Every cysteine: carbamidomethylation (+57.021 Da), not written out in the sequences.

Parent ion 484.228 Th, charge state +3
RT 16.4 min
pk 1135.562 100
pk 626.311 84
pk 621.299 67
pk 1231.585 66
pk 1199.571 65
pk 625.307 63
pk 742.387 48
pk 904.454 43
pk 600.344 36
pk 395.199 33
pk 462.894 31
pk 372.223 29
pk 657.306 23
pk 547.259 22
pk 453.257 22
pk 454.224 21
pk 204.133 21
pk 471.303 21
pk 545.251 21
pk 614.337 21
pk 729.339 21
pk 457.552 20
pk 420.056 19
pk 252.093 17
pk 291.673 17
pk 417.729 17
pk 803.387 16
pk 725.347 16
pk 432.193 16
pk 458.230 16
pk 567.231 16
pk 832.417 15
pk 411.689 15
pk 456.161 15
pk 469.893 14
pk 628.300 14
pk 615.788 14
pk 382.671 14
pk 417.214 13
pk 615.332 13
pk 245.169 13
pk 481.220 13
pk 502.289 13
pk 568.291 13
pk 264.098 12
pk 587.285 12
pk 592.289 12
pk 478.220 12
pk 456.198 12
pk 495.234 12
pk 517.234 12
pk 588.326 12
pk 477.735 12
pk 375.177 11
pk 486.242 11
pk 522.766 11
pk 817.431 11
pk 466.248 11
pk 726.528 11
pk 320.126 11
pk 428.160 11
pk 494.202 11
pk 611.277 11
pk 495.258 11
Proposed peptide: HNFGM[Oxidation]ARPEGYR - 90%
Modified residues: oxidation on M5; Calculated mass: 1449.6572 Da; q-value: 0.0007; From protein: Acetyl-coenzyme A carboxylase carboxyl transferase subunit alpha (accA, B8H2N7)
Annotated peaks:
y3 395.199
b4 456.198
prec-CH4SO+++ 462.894
prec-H2O+++ 478.220
y5 621.299
y11-CH4SO++ 625.307
y11++ 657.306
y10-CH4SO 1135.562
y10 1199.571

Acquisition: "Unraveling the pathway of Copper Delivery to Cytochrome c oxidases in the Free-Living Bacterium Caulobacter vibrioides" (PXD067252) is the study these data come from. Sample: Caulobacter vibrioides NA1000. Experimental condition: strain: NA1000; material: whole cells. Cleaved with trypsin. The mass spectrometer used for acquisition was timsTOF Pro.